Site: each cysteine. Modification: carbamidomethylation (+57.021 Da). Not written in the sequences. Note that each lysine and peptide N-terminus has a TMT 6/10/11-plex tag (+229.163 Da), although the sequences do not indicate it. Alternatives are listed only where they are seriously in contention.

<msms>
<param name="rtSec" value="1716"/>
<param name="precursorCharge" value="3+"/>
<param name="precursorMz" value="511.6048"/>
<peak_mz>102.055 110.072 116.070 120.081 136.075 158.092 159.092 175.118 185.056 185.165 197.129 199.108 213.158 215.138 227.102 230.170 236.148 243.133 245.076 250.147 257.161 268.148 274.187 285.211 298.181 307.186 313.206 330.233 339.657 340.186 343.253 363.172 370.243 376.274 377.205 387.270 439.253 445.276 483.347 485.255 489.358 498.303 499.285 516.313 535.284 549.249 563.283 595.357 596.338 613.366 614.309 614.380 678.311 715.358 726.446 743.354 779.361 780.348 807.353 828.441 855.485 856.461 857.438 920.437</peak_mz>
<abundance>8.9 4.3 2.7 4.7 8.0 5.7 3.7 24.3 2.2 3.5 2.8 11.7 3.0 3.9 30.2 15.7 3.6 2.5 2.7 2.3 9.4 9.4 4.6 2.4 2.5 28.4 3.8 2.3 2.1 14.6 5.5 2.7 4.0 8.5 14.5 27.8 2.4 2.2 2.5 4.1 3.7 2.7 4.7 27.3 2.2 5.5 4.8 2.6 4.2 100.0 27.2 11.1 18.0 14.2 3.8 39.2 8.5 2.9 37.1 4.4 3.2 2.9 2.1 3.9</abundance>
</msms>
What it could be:
1) M(ox)WDELPEIVR (very strong, 99%)
Molecular formula: C66[13C]4H110N15[15N]O20S
Theoretical neutral mass: 1531.7908 Da
Precursor error: +1.2 ppm
Bonds covered: 9 of 9
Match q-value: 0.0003
Measured neutral mass: 1531.793 Da
Residues whose order the peaks leave open: none
Peaks accounted for: 102.055 immonium E | 158.092 y1-NH3 | 159.092 immonium W | 175.118 y1 | 185.165 internal-IV-CO | 199.108 internal-PE-CO | 213.158 internal-IV | 215.138 internal-EL-CO | 227.102 internal-PE | 230.170 tag ion | 243.133 internal-EL | 245.076 internal-DE | 250.147 y4-NH3++ | 257.161 y2-NH3 | 274.187 y2 | 298.181 y5-H2O++ | 307.186 y5++ | 340.186 internal-ELP | 370.243 y3-NH3 | 377.205 b1 | 387.270 y3 | 439.253 internal-PEIV | 498.303 y4-H2O | 499.285 y4-NH3 | 516.313 y4 | 535.284 a2 | 563.283 b2 | 595.357 y5-H2O | 596.338 y5-NH3 | 613.366 y5 | 614.309 b3-CH4SO | 678.311 b3 | 726.446 y6 | 743.354 b4-CH4SO | 779.361 a4 | 807.353 b4 | 855.485 y7 | 920.437 b5

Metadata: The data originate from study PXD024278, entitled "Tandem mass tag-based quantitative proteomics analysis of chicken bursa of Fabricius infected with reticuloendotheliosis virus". The material is from Gallus gallus. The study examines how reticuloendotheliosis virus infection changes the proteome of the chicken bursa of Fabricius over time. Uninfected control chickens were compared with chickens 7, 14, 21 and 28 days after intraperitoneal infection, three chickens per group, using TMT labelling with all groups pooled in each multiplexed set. Sample conditions: strain: specific-pathogen-free chicken; material: bursa of Fabricius; fraction: 8. Protein digestion was performed with trypsin. Spectra were acquired by HCD fragmentation; the instrument was Q Exactive Plus.